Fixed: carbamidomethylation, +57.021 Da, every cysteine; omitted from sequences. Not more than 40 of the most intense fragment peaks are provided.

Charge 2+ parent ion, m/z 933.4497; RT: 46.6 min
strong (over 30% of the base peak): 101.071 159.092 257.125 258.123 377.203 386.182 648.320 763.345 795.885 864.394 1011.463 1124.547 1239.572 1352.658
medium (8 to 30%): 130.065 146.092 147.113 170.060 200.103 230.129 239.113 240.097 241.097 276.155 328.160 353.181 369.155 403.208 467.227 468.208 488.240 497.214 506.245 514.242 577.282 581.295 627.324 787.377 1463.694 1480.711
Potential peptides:
1. WAQQLDLFTDAAETEK, probability 99%
Mods: none | Molecular formula: C83H124N20O29 | Calculated monoisotopic mass: 1864.8843 Da | Matched intensity: 85% | Bond coverage: 14 of 15 | Observed mass: 1864.885 Da | Stretches of unproven order: W1-A2
Annotated peaks:
ion	m/z
immonium Q	101.071
y1	147.113
immonium W	159.092
AQ internal	200.103
a2	230.129
QQ internal	257.125
b2	258.123
y2	276.155
AQQ internal	328.160
b3-NH3	369.155
y3	377.203
b3	386.182
y4-H2O	488.240
b4-NH3	497.214
y4	506.245
b4	514.242
y5	577.282
b5	627.324
y6	648.320
y7	763.345
y14-H2O++	795.885
y8	864.394
y9	1011.463
y10	1124.547
y11	1239.572
y12	1352.658
y13-NH3	1463.694
y13	1480.711

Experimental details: Sample conditions: run type: standard. Fragmentation = HCD. Material: synthetic peptides.